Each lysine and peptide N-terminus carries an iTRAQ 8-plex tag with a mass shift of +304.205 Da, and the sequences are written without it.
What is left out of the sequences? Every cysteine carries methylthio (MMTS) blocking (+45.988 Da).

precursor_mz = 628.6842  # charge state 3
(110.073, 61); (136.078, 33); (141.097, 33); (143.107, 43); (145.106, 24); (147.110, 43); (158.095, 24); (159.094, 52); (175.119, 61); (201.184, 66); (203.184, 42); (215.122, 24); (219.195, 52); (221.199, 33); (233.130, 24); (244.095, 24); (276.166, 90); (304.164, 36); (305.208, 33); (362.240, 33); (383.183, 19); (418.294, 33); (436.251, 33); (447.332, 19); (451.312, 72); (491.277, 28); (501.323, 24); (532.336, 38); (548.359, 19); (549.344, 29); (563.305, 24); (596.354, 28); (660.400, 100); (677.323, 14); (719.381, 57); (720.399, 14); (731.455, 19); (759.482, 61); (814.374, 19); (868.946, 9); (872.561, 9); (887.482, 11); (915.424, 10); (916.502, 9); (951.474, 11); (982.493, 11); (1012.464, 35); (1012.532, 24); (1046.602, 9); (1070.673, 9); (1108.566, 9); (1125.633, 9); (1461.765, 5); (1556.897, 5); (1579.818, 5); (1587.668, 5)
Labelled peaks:
110.073	imm H
158.095	y1-NH3
175.119	y1
304.164	y2
362.240	b1
532.336	b3
660.400	b4
677.323	y5
814.374	y6
872.561	b6
915.424	y7
1108.566	y9-NH3
Peptide call: GIGQVLPTHLMEER
Est. probability: 99%
Alternative assignments: -
Calculated mass: 1883.0242 Da
Intensity explained: 25%
Backbone bonds with an ion: 9 of 13
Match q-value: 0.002
Taxon: Homo sapiens
Measured neutral mass: 1883.031 Da
Residues whose order the peaks leave open: I2-G3, V5-L6, L10-E12

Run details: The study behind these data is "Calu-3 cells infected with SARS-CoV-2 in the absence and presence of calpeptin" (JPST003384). organism=Homo sapiens. Sample details: strain: Calu-3; material: cells. Peptides were produced with trypsin as the protease. These spectra were measured on TripleTOF 5600.